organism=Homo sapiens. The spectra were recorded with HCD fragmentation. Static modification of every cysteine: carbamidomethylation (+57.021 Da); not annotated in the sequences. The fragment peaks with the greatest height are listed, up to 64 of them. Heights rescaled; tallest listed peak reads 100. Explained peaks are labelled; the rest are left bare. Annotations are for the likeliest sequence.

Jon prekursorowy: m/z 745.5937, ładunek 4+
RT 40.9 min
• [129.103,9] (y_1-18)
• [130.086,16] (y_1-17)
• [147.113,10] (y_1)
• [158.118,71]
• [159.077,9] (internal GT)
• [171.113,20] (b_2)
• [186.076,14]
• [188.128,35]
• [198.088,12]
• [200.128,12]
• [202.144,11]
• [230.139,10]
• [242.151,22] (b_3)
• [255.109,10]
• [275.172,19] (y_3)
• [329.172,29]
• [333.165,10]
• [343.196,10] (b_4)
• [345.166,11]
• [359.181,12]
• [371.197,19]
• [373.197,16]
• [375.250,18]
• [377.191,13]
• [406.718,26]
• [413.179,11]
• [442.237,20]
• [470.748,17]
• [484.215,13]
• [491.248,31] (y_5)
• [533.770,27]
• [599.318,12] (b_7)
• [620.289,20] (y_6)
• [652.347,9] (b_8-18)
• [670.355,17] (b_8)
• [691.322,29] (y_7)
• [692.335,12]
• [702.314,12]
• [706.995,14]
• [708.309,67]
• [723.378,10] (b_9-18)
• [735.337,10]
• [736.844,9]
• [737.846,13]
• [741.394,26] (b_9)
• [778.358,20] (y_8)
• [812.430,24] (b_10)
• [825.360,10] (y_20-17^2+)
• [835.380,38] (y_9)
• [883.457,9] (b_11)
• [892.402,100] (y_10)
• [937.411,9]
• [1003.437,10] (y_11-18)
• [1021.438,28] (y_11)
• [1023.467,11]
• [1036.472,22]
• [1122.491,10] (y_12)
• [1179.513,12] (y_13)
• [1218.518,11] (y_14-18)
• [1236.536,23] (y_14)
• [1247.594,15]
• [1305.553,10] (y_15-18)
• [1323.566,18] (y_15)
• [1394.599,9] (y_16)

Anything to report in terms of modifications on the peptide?
No, there is none to report.

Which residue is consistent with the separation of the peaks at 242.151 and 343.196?
The spacing of 101.045 matches threonine (T), whose residue mass is 101.048.

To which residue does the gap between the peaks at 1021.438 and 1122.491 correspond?
Measured gap 101.053 versus residue mass 101.048: a match to threonine (T).

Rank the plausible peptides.
VAATQGAAAAAGSGAGTGGGTASGGTEGGSAESEGAK, probability 99%

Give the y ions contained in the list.
y1, y3, y5, y6, y7, y8, y9, y10, y11, y12, y13, y14, y15 and y16.

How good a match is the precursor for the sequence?
theoretical_mz=745.5935; error=+0.3 ppm.